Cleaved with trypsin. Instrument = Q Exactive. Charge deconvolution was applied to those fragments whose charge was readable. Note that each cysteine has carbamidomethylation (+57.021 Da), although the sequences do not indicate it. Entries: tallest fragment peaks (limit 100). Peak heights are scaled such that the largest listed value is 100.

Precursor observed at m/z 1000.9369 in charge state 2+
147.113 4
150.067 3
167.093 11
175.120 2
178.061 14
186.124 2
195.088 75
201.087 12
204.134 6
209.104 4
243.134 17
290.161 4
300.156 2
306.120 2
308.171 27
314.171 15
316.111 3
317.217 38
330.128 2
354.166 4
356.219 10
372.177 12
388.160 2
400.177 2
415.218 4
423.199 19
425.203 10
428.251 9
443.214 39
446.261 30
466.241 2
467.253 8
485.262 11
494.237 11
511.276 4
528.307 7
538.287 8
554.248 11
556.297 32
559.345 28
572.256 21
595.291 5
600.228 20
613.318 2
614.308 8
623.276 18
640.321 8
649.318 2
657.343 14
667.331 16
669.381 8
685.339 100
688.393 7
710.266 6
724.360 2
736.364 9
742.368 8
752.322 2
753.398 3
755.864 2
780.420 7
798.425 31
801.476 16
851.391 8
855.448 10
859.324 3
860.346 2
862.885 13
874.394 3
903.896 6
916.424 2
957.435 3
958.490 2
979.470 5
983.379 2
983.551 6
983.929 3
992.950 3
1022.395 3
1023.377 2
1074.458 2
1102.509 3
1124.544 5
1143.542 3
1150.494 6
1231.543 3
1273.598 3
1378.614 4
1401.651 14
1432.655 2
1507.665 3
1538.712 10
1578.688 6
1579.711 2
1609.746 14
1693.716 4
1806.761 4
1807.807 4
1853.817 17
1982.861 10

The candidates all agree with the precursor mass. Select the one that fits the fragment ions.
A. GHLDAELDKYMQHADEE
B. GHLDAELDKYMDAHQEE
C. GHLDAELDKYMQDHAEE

A
Ion matches (b and y): 24 for A, 20 for B and 22 for C.

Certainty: very high, 99%
Identified fragments: y5 = 600.23 | y7 = 859.32 | y8 = 1022.40 | y9 = 1150.49 | y11 = 1378.61 | y12 = 1507.67 | y13 = 1578.69 | y14 = 1693.72 | y15 = 1806.76 | y15 2+ = 903.90 | b2 = 195.09 | b3 = 308.17 | b4 = 423.20 | b5 = 494.24 | b6 = 623.28 | b7 = 736.36 | b8 = 851.39 | b9 = 979.47 | b11 = 1273.60 | b12 = 1401.65 | b13 = 1538.71 | b14 = 1609.75 | b15 2+ = 862.89 | b16 = 1853.82 | y6-H2O = 710.27 | b3-H2O = 290.16 | b10-H2O = 1124.54 | a2 = 167.09 | a5 = 466.24 | internal-LDA = 300.16 | internal-AEL = 314.17